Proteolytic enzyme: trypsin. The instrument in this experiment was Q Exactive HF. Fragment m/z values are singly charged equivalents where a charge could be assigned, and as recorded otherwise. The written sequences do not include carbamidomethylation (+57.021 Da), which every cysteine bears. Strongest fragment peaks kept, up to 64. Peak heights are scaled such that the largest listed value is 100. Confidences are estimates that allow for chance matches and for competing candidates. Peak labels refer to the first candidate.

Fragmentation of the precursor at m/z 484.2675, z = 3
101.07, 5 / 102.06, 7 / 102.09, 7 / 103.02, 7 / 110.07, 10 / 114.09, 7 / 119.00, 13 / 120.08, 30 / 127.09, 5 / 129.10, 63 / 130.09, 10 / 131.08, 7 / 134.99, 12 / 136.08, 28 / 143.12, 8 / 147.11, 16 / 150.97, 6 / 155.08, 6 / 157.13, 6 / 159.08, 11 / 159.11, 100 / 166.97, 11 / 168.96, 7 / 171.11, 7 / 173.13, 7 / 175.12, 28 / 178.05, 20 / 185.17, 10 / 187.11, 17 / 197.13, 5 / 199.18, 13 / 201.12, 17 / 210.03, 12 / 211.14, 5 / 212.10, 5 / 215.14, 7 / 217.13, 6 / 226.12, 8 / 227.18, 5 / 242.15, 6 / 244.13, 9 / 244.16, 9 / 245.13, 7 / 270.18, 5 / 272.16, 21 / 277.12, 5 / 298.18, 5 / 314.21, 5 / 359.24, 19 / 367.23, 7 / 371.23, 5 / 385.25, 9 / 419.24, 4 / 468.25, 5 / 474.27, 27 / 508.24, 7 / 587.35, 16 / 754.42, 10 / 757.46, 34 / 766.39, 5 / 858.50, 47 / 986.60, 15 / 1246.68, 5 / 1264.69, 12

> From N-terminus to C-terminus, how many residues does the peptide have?
A total of 13 residues.

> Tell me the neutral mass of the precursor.
Applying (m/z − 1.00728) × 3 yields 1449.781 Da.

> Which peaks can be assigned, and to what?
175.12 → y1+ +R
359.24 → y3+ +LA
474.27 → y4+ +D
587.35 → y5+ +L
757.46 → y7+ +GL
858.50 → y8+ +T
986.60 → y9+ +K
1264.69 → y11+ +YD
187.11 → b2+ +SV
1246.68 → y11-H2O+
159.11 → a2+
131.08 → internal TG-CO
143.12 → internal GL-CO
159.08 → internal TG
171.11 → internal GL
199.18 → internal LL-CO
227.18 → internal LL
244.13 → internal DK
272.16 → internal TGL
508.24 → internal YDKT
136.08 → Imm-Y

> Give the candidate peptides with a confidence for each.
SVYDKTGLLDLAR
Certainty: firm